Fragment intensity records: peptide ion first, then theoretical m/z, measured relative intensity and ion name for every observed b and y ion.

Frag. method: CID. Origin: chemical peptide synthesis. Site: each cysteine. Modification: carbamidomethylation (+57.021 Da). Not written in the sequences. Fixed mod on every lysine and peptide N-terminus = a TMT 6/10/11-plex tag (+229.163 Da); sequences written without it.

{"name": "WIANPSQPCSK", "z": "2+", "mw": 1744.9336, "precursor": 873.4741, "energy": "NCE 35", "data": [[376.2757, 0.05, "y1"], [416.2495, 0.29, "b1"], [463.3078, 0.06, "y2"], [516.7709, 0.01, "y7^2"], [529.3336, 0.32, "b2"], [600.3707, 0.32, "b3"], [623.3384, 0.03, "y3"], [665.8530, 0.01, "y10^2"], [714.4136, 0.76, "b4"], [720.3912, 1.00, "y4"], [811.4664, 0.04, "b5"], [848.4498, 0.06, "y5"], [898.4984, 0.06, "b6"], [935.4818, 0.09, "y6"], [1026.5570, 0.38, "b7"], [1032.5345, 0.82, "y7"], [1146.5775, 0.26, "y8"], [1217.6146, 0.29, "y9"], [1283.6404, 0.02, "b9"], [1330.6986, 0.15, "y10"], [1370.6725, 0.02, "b10"]]}

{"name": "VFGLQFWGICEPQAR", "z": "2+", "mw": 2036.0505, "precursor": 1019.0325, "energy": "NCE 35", "data": [[329.2386, 0.26, "b1"], [437.2160, 0.04, "y7^2"], [471.2674, 0.70, "y4"], [476.3070, 0.28, "b2"], [533.3285, 0.39, "b3"], [600.3100, 0.08, "y5"], [632.3006, 0.01, "y10^2"], [646.4125, 0.39, "b4"], [696.3299, 0.02, "y11^2"], [760.3406, 0.38, "y6"], [774.4711, 0.83, "b5"], [781.3826, 0.02, "y13^2"], [854.9169, 0.07, "y14^2"], [873.4247, 0.20, "y7"], [921.5396, 0.74, "b6"], [930.4462, 1.00, "y8"], [1107.6189, 0.42, "b7"], [1116.5255, 0.84, "y9"], [1164.6404, 0.34, "b8"], [1263.5939, 0.77, "y10"], [1277.7244, 0.37, "b9"], [1391.6525, 0.41, "y11"], [1437.7550, 0.13, "b10"], [1504.7366, 0.11, "y12"], [1561.7581, 0.42, "y13"], [1566.7976, 0.55, "b11"], [1708.8264, 0.64, "y14"], [1791.9089, 0.03, "b13"], [1862.9460, 0.08, "b14"]]}

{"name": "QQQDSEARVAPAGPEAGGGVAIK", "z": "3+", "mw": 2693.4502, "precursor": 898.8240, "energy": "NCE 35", "data": [[330.2363, 0.02, "y4^2"], [358.2288, 0.07, "b1"], [376.2757, 0.21, "y1"], [451.2870, 0.02, "y8^2"], [486.2874, 0.06, "b2"], [489.3598, 0.12, "y2"], [515.8083, 0.04, "y9^2"], [560.3969, 0.16, "y3"], [564.3347, 0.02, "y10^2"], [586.7965, 0.09, "b8^2"], [592.8455, 0.04, "y11^2"], [614.3459, 0.05, "b3"], [628.3640, 0.02, "y12^2"], [636.3307, 0.03, "b9^2"], [659.4653, 0.05, "y4"], [671.8492, 0.15, "b10^2"], [676.8904, 0.16, "y13^2"], [712.4089, 0.07, "y14^2"], [716.4868, 0.06, "y5"], [720.3757, 0.04, "b11^2"], [729.3729, 0.52, "b4"], [755.8942, 0.11, "b12^2"], [761.9432, 0.02, "y15^2"], [773.5082, 0.08, "y6"], [784.4050, 0.10, "b13^2"], [816.4049, 0.06, "b5"], [830.5297, 0.18, "y7"], [832.9313, 0.10, "b14^2"], [839.9937, 0.08, "y16^2"], [875.5123, 0.69, "y17^2"], [901.5668, 0.05, "y8"], [932.9712, 0.15, "b16^2"], [940.0336, 0.04, "y18^2"], [945.4475, 0.20, "b6"], [961.4819, 0.09, "b17^2"], [983.5496, 1.00, "y19^2"], [989.9926, 0.08, "b18^2"], [1016.4846, 0.06, "b7"], [1018.5034, 0.12, "b19^2"], [1030.6094, 0.02, "y9"], [1041.0631, 0.11, "y20^2"], [1068.0376, 0.14, "b20^2"], [1103.5562, 0.13, "b21^2"], [1105.0924, 0.09, "y21^2"], [1127.6622, 0.08, "y10"], [1160.0981, 0.38, "b22^2"], [1169.1216, 0.23, "y22^2"], [1172.5857, 0.02, "b8"], [1184.6836, 0.06, "y11"], [1255.7208, 0.04, "y12"], [1271.6542, 0.05, "b9"], [1342.6913, 0.11, "b10"], [1352.7736, 0.16, "y13"], [1423.8107, 0.04, "y14"], [1510.7811, 0.02, "b12"], [1522.8790, 0.03, "y15"], [1567.8026, 0.02, "b13"]]}

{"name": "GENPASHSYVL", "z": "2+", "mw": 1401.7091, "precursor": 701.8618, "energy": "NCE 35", "data": [[231.1703, 0.02, "y2"], [416.2343, 0.05, "b2"], [437.2269, 0.01, "y8^2"], [461.7326, 0.10, "b7^2"], [481.2657, 0.01, "y4"], [505.2487, 0.34, "b8^2"], [530.2772, 0.09, "b3"], [558.7697, 0.02, "y10^2"], [586.7803, 0.40, "b9^2"], [618.3246, 0.07, "y5"], [627.3300, 0.19, "b4"], [636.3145, 1.00, "b10^2"], [785.3991, 0.14, "b6"], [873.4465, 0.04, "y8"], [922.4580, 0.07, "b7"], [987.4894, 0.02, "y9"], [1009.4901, 0.02, "b8"], [1116.5320, 0.01, "y10"], [1172.5533, 0.02, "b9"]]}

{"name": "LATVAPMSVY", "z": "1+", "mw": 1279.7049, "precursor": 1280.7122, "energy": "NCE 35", "data": [[414.2914, 0.08, "b2"], [515.3391, 0.22, "b3"], [596.2748, 0.18, "y5"], [614.4075, 0.43, "b4"], [667.3120, 0.04, "y6"], [685.4446, 1.00, "b5"], [782.4974, 0.03, "b6"], [913.5378, 0.17, "b7"], [938.4652, 0.01, "y9"], [1000.5699, 0.29, "b8"], [1099.6383, 0.48, "b9"]]}

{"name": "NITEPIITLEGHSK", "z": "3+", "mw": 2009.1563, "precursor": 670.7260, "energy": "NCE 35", "data": [[300.6870, 0.21, "y3^2"], [329.1977, 0.14, "y4^2"], [344.2131, 0.07, "b1"], [376.2757, 0.50, "y1"], [393.7190, 0.07, "y5^2"], [450.2610, 0.14, "y6^2"], [457.2972, 0.14, "b2"], [463.3078, 1.00, "y2"], [500.7849, 0.29, "y7^2"], [557.3269, 0.36, "y8^2"], [558.3448, 0.14, "b3"], [600.3667, 0.43, "y3"], [657.3881, 0.86, "y4"], [662.3953, 0.14, "y10^2"], [687.3875, 0.93, "b4"], [774.4352, 0.36, "b12^2"], [777.4404, 0.14, "y12^2"], [784.4402, 0.07, "b5"], [786.4307, 0.57, "y5"], [817.9512, 0.29, "b13^2"], [833.9825, 0.14, "y13^2"], [897.5243, 0.64, "b6"], [899.5148, 0.21, "y6"], [1000.5625, 0.21, "y7"], [1010.6083, 0.36, "b7"], [1111.6560, 0.14, "b8"], [1353.7827, 0.14, "b10"], [1410.8042, 0.14, "b11"]]}

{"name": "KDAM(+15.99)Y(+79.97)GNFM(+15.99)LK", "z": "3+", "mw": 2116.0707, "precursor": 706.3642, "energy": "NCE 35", "data": [[294.2177, 0.06, "b1^2"], [351.7312, 1.00, "b2^2"], [376.2757, 0.62, "y1"], [387.2497, 0.17, "b3^2"], [449.2569, 0.02, "y5^2"], [460.7674, 0.07, "b4^2"], [477.7676, 0.03, "y6^2"], [489.3598, 0.21, "y2"], [582.2822, 0.12, "b5^2"], [587.4281, 0.09, "b1"], [599.2825, 0.03, "y7^2"], [610.7930, 0.07, "b6^2"], [636.3952, 0.23, "y3"], [667.8145, 0.54, "b7^2"], [672.8002, 0.03, "y8^2"], [741.3486, 0.26, "b8^2"], [765.8322, 0.06, "y10^2"], [773.4922, 0.39, "b3"], [783.4636, 0.15, "y4"], [814.8663, 0.10, "b9^2"], [871.4084, 0.16, "b10^2"], [897.5065, 0.07, "y5"], [920.5276, 0.02, "b4"], [954.5280, 0.31, "y6"], [1163.5573, 0.04, "b5"], [1197.5576, 0.03, "y7"], [1220.5787, 0.02, "b6"], [1334.6216, 0.03, "b7"], [1415.6301, 0.11, "y9"]]}

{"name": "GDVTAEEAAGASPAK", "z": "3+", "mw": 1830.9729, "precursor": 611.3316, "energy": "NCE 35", "data": [[272.6864, 0.06, "y3^2"], [316.2025, 0.02, "y4^2"], [351.7210, 0.01, "y5^2"], [376.2757, 0.12, "y1"], [380.2318, 0.01, "y6^2"], [402.2186, 0.02, "b2"], [447.3128, 0.06, "y2"], [451.2689, 0.02, "y8^2"], [515.7902, 0.01, "y9^2"], [544.3656, 1.00, "y3"], [580.3115, 0.10, "y10^2"], [602.3347, 0.30, "b4"], [631.3976, 0.38, "y4"], [666.3538, 0.01, "y12^2"], [673.3718, 0.02, "b5"], [702.4348, 0.10, "y5"], [759.4562, 0.11, "y6"], [773.4016, 0.01, "y14^2"], [802.4144, 0.04, "b6"], [830.4933, 0.06, "y7"], [931.4570, 0.01, "b7"], [1002.4941, 0.02, "b8"], [1073.5312, 0.02, "b9"], [1288.6218, 0.01, "b12"]]}

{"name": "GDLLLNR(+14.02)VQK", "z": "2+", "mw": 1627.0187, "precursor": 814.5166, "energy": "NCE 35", "data": [[287.1917, 0.01, "b1"], [376.2757, 0.06, "y1"], [402.2186, 0.25, "b2"], [504.3343, 0.05, "y2"], [513.3189, 0.02, "b7^2"], [515.3027, 0.06, "b3"], [557.3689, 0.02, "y7^2"], [603.4027, 0.08, "y3"], [613.9109, 1.00, "y8^2"], [626.8824, 0.06, "b9^2"], [628.3867, 0.10, "b4"], [671.4244, 0.04, "y9^2"], [741.4708, 0.08, "b5"], [773.5195, 0.06, "y4"], [855.5137, 0.07, "b6"], [887.5624, 0.03, "y5"], [1000.6465, 0.07, "y6"], [1025.6305, 0.02, "b7"], [1113.7306, 0.04, "y7"], [1124.6989, 0.02, "b8"], [1226.8146, 0.16, "y8"], [1252.7574, 0.06, "b9"]]}

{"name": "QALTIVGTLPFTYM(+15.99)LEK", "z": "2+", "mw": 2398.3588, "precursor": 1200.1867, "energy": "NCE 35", "data": [[358.2288, 0.09, "b1"], [376.2757, 0.08, "y1"], [429.2659, 0.13, "b2"], [505.3183, 0.05, "y2"], [542.3500, 0.23, "b3"], [618.4024, 0.04, "y3"], [643.3976, 0.33, "b4"], [756.4817, 0.51, "b5"], [765.4378, 0.03, "y4"], [855.5501, 0.73, "b6"], [912.5716, 0.20, "b7"], [928.5011, 0.04, "y5"], [929.5153, 0.01, "y14^2"], [986.0573, 0.01, "y15^2"], [1013.6193, 0.30, "b8"], [1029.5488, 0.04, "y6"], [1126.7034, 0.31, "b9"], [1176.6172, 0.02, "y7"], [1273.6699, 1.00, "y8"], [1370.8245, 0.02, "b11"], [1386.7540, 0.19, "y9"], [1471.8722, 0.03, "b12"], [1487.8018, 0.13, "y10"], [1544.8232, 0.58, "y11"], [1634.9355, 0.01, "b13"], [1643.8916, 0.39, "y12"], [1756.9757, 0.09, "y13"], [1781.9709, 0.02, "b14"], [1858.0233, 0.12, "y14"], [1895.0549, 0.01, "b15"], [1971.1074, 0.03, "y15"]]}

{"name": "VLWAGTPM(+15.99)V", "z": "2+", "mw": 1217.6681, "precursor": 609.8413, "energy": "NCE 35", "data": [[265.1216, 0.06, "y2"], [329.2386, 0.01, "b1"], [362.1744, 0.78, "y3"], [442.3227, 0.04, "b2"], [463.2221, 0.04, "y4"], [520.2436, 0.04, "y5"], [591.2807, 0.25, "y6"], [628.4020, 0.11, "b3"], [699.4391, 0.13, "b4"], [756.4606, 0.03, "b5"], [777.3600, 0.03, "y7"], [857.5082, 1.00, "b6"], [890.4440, 0.02, "y8"]]}